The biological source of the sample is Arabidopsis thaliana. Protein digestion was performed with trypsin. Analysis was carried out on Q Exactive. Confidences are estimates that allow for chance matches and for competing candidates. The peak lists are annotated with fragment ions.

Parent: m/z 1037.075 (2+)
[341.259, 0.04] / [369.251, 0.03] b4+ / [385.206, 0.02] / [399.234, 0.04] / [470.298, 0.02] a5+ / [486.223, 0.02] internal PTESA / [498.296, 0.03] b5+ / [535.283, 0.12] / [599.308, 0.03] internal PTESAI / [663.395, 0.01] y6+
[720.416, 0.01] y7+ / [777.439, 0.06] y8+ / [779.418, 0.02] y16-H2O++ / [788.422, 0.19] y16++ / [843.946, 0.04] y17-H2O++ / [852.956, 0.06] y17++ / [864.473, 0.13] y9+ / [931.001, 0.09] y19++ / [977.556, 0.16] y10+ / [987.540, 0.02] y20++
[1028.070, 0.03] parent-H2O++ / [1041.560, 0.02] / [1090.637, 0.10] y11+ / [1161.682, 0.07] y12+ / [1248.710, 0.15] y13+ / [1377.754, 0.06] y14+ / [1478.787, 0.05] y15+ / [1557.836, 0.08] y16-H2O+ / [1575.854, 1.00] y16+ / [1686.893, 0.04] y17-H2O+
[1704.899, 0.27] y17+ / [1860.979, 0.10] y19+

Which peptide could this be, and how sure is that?
VIGVEPTESAILSGGKPGPHK 99%

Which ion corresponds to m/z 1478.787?
The peak at m/z 1478.787 is y15+: the last 15 residues (TESAILSGGKPGPHK), charge 1+.

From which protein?
Cysteine synthase, chloroplastic/chromoplastic (OASB, P47999), residues 272 to 292.

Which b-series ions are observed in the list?
b4 and b5.